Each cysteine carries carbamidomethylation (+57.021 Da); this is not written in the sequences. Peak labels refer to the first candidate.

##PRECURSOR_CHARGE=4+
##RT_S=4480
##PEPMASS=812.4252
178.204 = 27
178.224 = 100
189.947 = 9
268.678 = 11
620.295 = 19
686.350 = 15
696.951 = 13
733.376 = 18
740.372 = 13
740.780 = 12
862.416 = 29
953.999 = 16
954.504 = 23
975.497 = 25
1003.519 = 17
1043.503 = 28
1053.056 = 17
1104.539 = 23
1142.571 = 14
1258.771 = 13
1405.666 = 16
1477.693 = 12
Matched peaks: y15(2+) 953.999, y16(2+) +V 1003.519, y17(2+) +V 1053.056, b6 686.350, b9 +IDE 1043.503, b10 +V 1142.571, y15(2+) iso1 954.504
Match: RIEESAIDEVVVTNTIPHEVQK[+114.0429]LQCPK (about even) / RIEESAIDEVVVTNTIPHEVQKLQCPK[+114.0429] (less likely)
These differ only in where the modification sits.
Observed mass: 3245.672 Da

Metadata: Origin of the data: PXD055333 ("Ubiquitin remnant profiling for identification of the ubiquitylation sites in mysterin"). The analysed material came from Homo sapiens. Conditions of this sample: strain: HEK293T; material: cells; genotype: mysterin RZ finger mutant (H4509A) overexpression; extract: K-ε-GG ubiquitin remnant peptide enrichment. Proteins were proteolysed with trypsin. The spectra come from Orbitrap Fusion Lumos, and fragmentation was by HCD.